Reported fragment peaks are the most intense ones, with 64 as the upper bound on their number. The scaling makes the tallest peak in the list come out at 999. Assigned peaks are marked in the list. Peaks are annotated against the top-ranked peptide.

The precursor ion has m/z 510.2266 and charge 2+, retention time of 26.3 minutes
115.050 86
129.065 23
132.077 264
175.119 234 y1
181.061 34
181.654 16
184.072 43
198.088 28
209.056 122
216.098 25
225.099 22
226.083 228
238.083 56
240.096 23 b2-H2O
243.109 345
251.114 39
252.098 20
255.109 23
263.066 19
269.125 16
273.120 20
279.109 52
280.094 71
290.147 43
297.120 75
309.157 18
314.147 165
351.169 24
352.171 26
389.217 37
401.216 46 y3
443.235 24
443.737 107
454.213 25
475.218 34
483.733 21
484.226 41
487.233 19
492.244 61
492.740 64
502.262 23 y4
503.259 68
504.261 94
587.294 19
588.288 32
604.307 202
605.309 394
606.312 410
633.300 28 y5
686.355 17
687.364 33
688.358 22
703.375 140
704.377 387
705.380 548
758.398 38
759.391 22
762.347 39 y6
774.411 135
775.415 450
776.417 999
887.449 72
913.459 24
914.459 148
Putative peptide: EQEMTPER - fairly high
PTMs: none
Precursor mass error: -0.3 ppm
Intensity explained: 6%
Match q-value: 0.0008
Protein match: Antitoxin VapB41 (vapB41, P9WJ21)
Residues: 67-74
Observed mass: 1018.439 Da
Stretches of unproven order: E1-Q2, P6-E7
Probably mixed in: NQAVTNVDR, charge 2, m/z 508.76; its peaks: b2 (243.109); y2 (290.147); b3 (314.147); y3 (389.217); y4 (503.259); y5 (604.307); y6 (703.375); y7 (774.411)

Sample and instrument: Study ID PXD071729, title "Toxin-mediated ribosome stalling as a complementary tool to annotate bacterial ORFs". The sample is from Mycobacterium tuberculosis H37Rv. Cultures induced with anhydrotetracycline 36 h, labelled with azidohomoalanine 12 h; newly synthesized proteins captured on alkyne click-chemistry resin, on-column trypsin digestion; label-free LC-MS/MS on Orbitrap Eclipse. Digestion enzyme: trypsin. Analysis was carried out on Orbitrap Eclipse.